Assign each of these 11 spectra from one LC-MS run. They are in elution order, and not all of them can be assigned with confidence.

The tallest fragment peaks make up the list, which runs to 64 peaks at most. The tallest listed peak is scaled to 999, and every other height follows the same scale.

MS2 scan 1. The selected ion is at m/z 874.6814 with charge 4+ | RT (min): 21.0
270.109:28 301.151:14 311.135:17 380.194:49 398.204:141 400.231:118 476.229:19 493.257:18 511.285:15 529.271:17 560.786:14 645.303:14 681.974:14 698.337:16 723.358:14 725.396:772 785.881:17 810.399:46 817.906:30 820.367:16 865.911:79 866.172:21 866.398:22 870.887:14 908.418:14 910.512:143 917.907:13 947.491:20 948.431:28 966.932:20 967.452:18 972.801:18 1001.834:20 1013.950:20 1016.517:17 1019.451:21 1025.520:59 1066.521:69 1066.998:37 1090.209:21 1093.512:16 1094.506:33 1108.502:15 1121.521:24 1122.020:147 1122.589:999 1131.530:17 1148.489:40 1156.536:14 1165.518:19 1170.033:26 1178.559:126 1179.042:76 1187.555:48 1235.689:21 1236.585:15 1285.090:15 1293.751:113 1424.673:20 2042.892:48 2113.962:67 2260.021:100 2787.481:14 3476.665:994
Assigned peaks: 400.23: y3; 529.27: y4; 725.40: y6; 910.51: y8; 1025.52: y9; 1122.59: y10; 1235.69: y11; 493.26: b5; 1165.52: b11; 966.93: b18(2+); 2260.02: b21; 476.23: b5-NH3; 820.37: b8-NH3; 948.43: b9-NH3; 1019.45: b10-NH3; 1148.49: b11-NH3; 2042.89: b19-H2O; 2113.96: b20-H2O; 1121.52: b21-H2O(2+); 1122.02: b21-NH3(2+); 1178.56: b22-NH3(2+); 270.11: int PDG; 301.15: int AQT; 398.20: int PDGK
Possible identities:
#1 QVAGHSQEQAEAQTHTQTQAQLPDGKPVEPQR picked at isotope +1 | tentative, 40%
#2 QVAGHSQEQAEAQTHTQTQ(deam)AQLPDGKPVEPQR | doubtful, 25%
#3 QVAGHSQEQAEAQTHTQTQAQ(deam)LPDGKPVEPQR | doubtful, 10%
#4 QVAGHSQEQAEAQTHTQ(deam)TQAQLPDGKPVEPQR | doubtful, 10%
Precursor neutral mass: 3494.696 Da (M+1 peak)

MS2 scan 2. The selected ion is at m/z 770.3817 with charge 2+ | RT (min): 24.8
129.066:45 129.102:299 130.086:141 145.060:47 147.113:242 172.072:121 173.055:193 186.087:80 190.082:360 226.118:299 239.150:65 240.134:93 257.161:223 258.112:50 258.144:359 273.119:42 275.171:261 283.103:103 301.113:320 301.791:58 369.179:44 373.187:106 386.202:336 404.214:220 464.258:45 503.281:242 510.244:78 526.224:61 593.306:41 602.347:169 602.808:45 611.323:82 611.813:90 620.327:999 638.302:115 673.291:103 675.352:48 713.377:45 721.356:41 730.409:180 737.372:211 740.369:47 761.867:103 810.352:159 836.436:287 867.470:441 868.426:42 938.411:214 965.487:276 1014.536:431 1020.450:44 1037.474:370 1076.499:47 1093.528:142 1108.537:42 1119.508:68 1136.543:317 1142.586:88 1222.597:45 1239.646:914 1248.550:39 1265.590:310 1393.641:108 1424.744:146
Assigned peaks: 147.11: y1; 275.17: y2; 404.21: y3; 503.28: y4; 602.35: y5; 730.41: y6; 867.47: y7; 1014.54: y8; 1142.59: y9; 1239.65: y10; 620.33: y10(2+); 173.06: b2; 301.11: b3; 526.22: b5; 673.29: b6; 810.35: b7; 938.41: b8; 1037.47: b9; 1136.54: b10; 1265.59: b11; 1393.64: b12; 129.10: y1-H2O; 130.09: y1-NH3; 257.16: y2-H2O; 258.14: y2-NH3; 386.20: y3-H2O; 713.38: y6-NH3; 611.32: y10-H2O(2+); 611.81: y10-NH3(2+); 675.35: y11-H2O(2+); 283.10: b3-H2O; 1020.45: b9-NH3; 145.06: a2; 273.12: a3; 761.87: p-NH3(2+); 186.09: int GQ; 226.12: int QP; 373.19: int PQF; 464.26: int HQVV; 510.24: int PQFH; 638.30: int PQFHQ; 737.37: int PQFHQV
Possible identities:
#1 N(deam)GQPQFHQVVEQK | fairly confident, 95%
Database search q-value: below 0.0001; Precursor neutral mass: 1538.749 Da

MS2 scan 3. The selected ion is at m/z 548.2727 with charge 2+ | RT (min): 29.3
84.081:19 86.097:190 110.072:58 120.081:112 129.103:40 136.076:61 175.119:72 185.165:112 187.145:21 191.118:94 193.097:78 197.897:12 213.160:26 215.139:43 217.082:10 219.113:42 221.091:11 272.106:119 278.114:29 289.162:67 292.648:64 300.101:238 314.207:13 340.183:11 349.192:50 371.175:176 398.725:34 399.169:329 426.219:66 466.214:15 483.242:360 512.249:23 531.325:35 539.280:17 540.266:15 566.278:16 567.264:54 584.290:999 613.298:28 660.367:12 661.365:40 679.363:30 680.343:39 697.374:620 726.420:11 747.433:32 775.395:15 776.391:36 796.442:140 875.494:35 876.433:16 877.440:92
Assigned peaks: 175.12: y1; 289.16: y2; 426.22: y3; 483.24: y4; 584.29: y5; 292.65: y5(2+); 697.37: y6; 349.19: y6(2+); 796.44: y7; 398.73: y7(2+); 300.10: b3; 399.17: b4; 512.25: b5; 613.30: b6; 466.21: y4-NH3; 566.28: y5-H2O; 567.26: y5-NH3; 679.36: y6-H2O; 680.34: y6-NH3; 340.18: y6-H2O(2+); 272.11: a3; 371.18: a4; 185.17: int VI-CO; 187.15: int IT-CO; 213.16: int VI; 215.14: int IT; 314.21: int VIT; 86.10: Imm-L/I; 110.07: Imm-H
Possible identities:
#1 C(pyrocam)GVVITGHNR | leaning, 70%
Precursor neutral mass: 1094.531 Da

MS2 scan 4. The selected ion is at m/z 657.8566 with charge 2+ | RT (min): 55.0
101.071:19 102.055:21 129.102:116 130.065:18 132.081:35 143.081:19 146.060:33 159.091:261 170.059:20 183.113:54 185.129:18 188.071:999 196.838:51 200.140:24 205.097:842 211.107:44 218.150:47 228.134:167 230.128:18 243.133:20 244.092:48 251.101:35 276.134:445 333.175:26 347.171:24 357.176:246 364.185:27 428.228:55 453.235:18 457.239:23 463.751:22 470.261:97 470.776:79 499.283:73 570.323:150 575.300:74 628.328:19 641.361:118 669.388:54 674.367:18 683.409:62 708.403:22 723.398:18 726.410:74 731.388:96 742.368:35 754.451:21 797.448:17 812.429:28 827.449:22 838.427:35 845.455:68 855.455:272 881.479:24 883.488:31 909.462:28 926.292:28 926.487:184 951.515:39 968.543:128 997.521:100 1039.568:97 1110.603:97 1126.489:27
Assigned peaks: 205.10: y1; 276.13: y2; 347.17: y3; 845.46: y7; 228.13: b2; 357.18: b3; 470.26: b4; 726.41: b6; 855.46: b7; 428.23: b7(2+); 968.54: b8; 1039.57: b9; 1110.60: b10; 827.45: y7-H2O; 211.11: b2-NH3; 453.24: b4-NH3; 708.40: b6-H2O; 838.43: b7-NH3; 951.52: b8-NH3; 200.14: a2; 143.08: int AA; 185.13: int IA; 243.13: int EL; 244.09: int NE; 499.28: int ELKQ; 101.07: Imm-Q; 102.06: Imm-E; 159.09: Imm-W
Possible identities:
#1 INELKQEIAAW | confident, 99%
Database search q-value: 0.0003; Precursor neutral mass: 1313.699 Da

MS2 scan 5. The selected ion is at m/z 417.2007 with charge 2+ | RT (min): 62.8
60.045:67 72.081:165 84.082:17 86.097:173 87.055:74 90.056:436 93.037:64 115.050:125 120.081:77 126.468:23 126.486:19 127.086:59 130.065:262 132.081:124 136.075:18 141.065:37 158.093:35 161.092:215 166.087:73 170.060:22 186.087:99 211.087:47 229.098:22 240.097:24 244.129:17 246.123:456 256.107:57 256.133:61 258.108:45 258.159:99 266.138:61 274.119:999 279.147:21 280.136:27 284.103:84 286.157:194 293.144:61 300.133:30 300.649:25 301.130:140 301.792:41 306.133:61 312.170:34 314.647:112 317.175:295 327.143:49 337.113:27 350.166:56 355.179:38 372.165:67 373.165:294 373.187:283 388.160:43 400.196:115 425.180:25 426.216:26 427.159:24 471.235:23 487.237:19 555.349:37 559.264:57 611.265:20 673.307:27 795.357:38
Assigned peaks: 90.06: y1; 161.09: y2; 274.12: b2; 373.19: b3; 559.26: b4; 673.31: b5; 258.11: y3-NH3; 256.11: b2-H2O; 355.18: b3-H2O; 60.05: a1; 246.12: a2; 158.09: int NA-CO; 186.09: int NA; 258.16: int WV-CO; 286.16: int WV; 301.13: int WN; 372.17: int WNA; 400.20: int VWN; 471.24: int VWNA; 72.08: Imm-V; 87.06: Imm-N
Possible identities:
#1 SWVWNAA | fairly confident, 95%
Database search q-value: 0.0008; Precursor neutral mass: 832.387 Da

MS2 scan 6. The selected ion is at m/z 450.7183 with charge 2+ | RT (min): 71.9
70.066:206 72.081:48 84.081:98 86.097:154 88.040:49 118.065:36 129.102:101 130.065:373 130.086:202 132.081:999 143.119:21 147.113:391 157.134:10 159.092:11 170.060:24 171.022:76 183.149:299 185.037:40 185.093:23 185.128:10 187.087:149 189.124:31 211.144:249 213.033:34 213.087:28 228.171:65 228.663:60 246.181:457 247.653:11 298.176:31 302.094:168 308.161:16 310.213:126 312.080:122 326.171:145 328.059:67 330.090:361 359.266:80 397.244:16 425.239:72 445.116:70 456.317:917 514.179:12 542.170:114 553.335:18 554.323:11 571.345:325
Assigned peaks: 147.11: y1; 246.18: y2; 359.27: y3; 456.32: y4; 228.66: y4(2+); 571.35: y5; 330.09: b2; 445.12: b3; 542.17: b4; 129.10: y1-H2O; 130.09: y1-NH3; 228.17: y2-H2O; 553.34: y5-H2O; 554.32: y5-NH3; 312.08: b2-H2O; 302.09: a2; 514.18: a4; 183.15: int PI-CO; 185.09: int DP-CO; 211.14: int PI; 213.09: int DP; 310.21: int PIV; 326.17: int DPI; 425.24: int DPIV; 70.07: Imm-P; 72.08: Imm-V; 84.08: Imm-K-NH3; 86.10: Imm-L/I; 88.04: Imm-D; 159.09: Imm-W
Possible identities:
#1 C(pyrocam)WDPIVK | leaning, 75%
Precursor neutral mass: 899.422 Da

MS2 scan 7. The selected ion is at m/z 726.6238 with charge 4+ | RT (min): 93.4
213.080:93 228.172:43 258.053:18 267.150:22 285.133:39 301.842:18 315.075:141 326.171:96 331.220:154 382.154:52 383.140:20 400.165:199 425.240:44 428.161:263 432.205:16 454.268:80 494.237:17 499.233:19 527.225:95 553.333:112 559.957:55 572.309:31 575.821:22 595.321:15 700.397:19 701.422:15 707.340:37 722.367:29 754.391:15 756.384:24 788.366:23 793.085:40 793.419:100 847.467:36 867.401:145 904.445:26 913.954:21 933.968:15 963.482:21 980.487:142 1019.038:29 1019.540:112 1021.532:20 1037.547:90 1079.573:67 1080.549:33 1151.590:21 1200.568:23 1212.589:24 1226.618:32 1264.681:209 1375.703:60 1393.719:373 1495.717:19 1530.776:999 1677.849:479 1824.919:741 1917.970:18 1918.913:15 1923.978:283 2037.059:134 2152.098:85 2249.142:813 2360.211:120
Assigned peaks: 331.22: y2; 1037.55: y8; 575.82: y9(2+); 1264.68: y10; 1393.72: y11; 1530.78: y12; 1677.85: y13; 559.96: y13(3+); 1824.92: y14; 1923.98: y15; 2037.06: y16; 1019.04: y16(2+); 2152.10: y17; 2249.14: y18; 793.09: y19(3+); 258.05: b2; 315.08: b3; 428.16: b4; 527.23: b5; 867.40: b8; 980.49: b9; 1226.62: b11; 933.97: b16(2+); 1019.54: y8-H2O; 1375.70: y11-H2O; 904.45: y14-NH3(2+); 2360.21: y19-NH3; 400.17: a4; 499.23: a5; 722.37: p-NH3(4+); 228.17: int VK; 285.13: int FH; 326.17: int PDI; 425.24: int PDIV; 432.21: int FFH; 454.27: int KPDI; 494.24: int HENL; 572.31: int PDIVF; 707.34: int PSLFFD; 793.42: y19(3+) iso1
Possible identities:
#1 C(cam)N(-nh3)GLVKPDIVFFHENLPSLFFDRR | leaning, 75%
Precursor neutral mass: 2902.466 Da

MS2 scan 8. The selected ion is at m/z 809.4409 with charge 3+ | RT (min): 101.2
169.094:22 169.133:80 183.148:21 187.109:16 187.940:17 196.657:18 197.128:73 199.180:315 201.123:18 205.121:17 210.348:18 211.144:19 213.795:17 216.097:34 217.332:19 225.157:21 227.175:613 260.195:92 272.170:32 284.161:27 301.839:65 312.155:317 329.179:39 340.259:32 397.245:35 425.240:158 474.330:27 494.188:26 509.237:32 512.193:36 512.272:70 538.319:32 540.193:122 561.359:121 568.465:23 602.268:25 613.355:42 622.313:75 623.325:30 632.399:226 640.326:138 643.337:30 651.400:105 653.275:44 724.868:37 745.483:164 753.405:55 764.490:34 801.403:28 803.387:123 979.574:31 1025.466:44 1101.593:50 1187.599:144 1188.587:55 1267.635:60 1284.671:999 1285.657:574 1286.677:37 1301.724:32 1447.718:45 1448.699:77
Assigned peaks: 260.20: y2; 474.33: y4; 561.36: y5; 632.40: y6; 745.48: y7; 1187.60: y11; 1284.67: y12; 1447.72: y13; 227.18: b2; 340.26: b3; 651.40: b6; 764.49: b7; 979.57: b9; 1267.64: y12-NH3; 199.18: a2; 169.13: int PV-CO; 183.15: int IP-CO; 197.13: int PV; 201.12: int LS; 211.14: int IP; 216.10: int SQ; 312.16: int PVD; 329.18: int LSQ; 425.24: int IPVD; 512.27: int PVDLS; 540.19: int PSN(-nh3)EE; 640.33: int PVDLSQ; 653.28: int PSN(-nh3)EEL
Possible identities:
#1 ILIPVDLSQYPSN(-nh3)EELASTLLK | leaning, 70%
Precursor neutral mass: 2425.301 Da

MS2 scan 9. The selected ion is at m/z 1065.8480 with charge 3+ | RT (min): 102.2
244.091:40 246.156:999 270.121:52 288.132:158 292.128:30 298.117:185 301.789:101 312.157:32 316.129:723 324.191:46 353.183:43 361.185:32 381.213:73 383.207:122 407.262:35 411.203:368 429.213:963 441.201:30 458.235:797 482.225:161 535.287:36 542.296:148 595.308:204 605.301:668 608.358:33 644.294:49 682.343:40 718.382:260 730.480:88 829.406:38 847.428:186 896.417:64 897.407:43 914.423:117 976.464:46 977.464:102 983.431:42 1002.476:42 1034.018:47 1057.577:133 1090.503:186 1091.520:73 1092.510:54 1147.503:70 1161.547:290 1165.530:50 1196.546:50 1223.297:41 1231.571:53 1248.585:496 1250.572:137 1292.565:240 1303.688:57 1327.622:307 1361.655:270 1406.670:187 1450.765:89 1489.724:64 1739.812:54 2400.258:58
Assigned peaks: 246.16: y2; 361.19: y3; 458.24: y4; 605.30: y5; 718.38: y6; 847.43: y7; 976.46: y8; 1090.50: y9; 1161.55: y10; 1248.59: y11; 1361.66: y12; 1489.72: y13; 1739.81: y15; 316.13: b2; 429.21: b3; 542.30: b4; 441.20: y4-NH3; 829.41: y7-H2O; 1231.57: y11-NH3; 977.46: y17-H2O(2+); 298.12: b2-H2O; 411.20: b3-H2O; 288.13: a2; 244.09: int NE; 292.13: int YQ; 353.18: int PPGT; 482.23: int PPGTE; 595.31: int PPGTEI
Possible identities:
#1 EWILPPGTEISMTSYQISANEEIFPDAR picked at isotope +1 | confident, 98%
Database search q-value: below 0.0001; Precursor neutral mass: 3194.522 Da (M+1 peak)

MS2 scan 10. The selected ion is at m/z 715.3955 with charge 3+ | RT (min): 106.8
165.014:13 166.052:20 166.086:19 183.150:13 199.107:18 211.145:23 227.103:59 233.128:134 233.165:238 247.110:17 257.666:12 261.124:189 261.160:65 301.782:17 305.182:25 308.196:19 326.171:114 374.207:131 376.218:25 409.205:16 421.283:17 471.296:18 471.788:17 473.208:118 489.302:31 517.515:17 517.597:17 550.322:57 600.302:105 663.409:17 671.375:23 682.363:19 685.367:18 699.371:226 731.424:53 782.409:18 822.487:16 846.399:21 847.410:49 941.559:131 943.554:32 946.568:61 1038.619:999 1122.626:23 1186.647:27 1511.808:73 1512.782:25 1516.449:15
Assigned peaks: 305.18: y3; 376.22: y4; 489.30: y5; 941.56: y9; 1038.62: y10; 261.16: b2; 233.17: a2; 183.15: int LP-CO; 199.11: int PE-CO; 211.15: int LP; 227.10: int PE; 233.13: int PY-CO; 247.11: int VM(ox); 261.12: int PY; 308.20: int PPL; 326.17: int PEV; 374.21: int LPY; 421.28: int PPLL; 473.21: int PEVM(ox); 550.32: int PPLLE; 600.30: int PYLPE; 663.41: int PPLLEL; 699.37: int PYLPEV
Possible identities:
#1 FLPYLPEVM(ox)PPLLELASAK | leaning, 80%
#2 FLP(ox)YLPEVMPPLLELASAK | doubtful, 5%
Precursor neutral mass: 2143.165 Da

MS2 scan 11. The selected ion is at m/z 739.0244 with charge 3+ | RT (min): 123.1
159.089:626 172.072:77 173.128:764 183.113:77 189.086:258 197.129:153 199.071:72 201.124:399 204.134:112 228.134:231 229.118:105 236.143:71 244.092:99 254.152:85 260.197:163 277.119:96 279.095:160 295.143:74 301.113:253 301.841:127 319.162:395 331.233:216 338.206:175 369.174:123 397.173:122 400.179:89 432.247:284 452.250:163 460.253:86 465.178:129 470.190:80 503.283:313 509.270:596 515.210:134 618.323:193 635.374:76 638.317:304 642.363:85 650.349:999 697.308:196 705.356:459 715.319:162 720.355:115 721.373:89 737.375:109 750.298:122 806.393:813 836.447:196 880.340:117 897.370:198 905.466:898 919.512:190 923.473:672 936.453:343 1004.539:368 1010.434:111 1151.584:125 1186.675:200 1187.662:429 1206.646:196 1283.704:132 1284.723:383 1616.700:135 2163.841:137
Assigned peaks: 260.20: y2; 331.23: y3; 503.28: y5; 650.35: y6; 836.45: y8; 923.47: y9; 1151.58: y11; 201.12: b2; 715.32: b7; 905.47: y9-H2O; 183.11: b2-H2O; 470.19: b5-H2O; 697.31: b7-H2O; 173.13: a2; 244.09: int GDA; 400.18: int GDNI; 465.18: int WYD; 159.09: Imm-W
Possible identities:
#1 SLDGDNIWYDLSSVFGDALK | fairly confident, 90%
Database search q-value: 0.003; Precursor neutral mass: 2214.051 Da

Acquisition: The material is from Sordaria macrospora. The sample: strain: R19027 (wild type); genotype: wild type; genome: PRJNA391581; material: mycelium; time: 7 days; medium: BMM liquid medium; method: trypsin digestion, pH 8. The digesting enzyme was trypsin.